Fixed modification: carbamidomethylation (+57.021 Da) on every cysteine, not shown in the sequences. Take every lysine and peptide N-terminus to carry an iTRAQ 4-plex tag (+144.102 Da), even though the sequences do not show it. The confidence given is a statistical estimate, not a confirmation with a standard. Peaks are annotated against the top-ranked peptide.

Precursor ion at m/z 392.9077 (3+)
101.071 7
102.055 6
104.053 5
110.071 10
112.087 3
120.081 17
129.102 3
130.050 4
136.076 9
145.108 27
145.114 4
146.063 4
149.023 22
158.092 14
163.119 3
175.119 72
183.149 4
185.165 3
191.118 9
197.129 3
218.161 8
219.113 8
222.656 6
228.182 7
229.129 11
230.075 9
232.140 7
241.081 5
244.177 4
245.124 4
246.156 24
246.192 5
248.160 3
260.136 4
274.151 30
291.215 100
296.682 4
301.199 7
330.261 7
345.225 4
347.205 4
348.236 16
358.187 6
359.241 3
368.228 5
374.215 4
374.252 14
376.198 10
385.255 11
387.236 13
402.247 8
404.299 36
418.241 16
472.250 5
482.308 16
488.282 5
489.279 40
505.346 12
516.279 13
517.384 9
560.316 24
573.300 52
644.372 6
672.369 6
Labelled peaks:
291.22: y1+
505.35: y3+
274.15: b1+
387.24: b2+
516.28: b3+
573.30: b4+
672.37: b5+
374.25: y2-H2O+
246.16: a1+
359.24: a2+
488.28: a3+
644.37: a5+
102.06: imm(E)
145.11: tag ion
What it could be:
#1 ELEGVITK (0.95)
Explained intensity: 38%
Bonds covered: 6 of 7
Species: Mus musculus
Residues whose order the peaks leave open: I6-T7

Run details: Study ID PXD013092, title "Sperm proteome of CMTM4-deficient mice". The specimen is from Mus musculus. Recorded for this sample: material: sperm; itraq mix: Cmtm4 knockout and wild type. Digestion was done with trypsin. The instrument used was Q Exactive.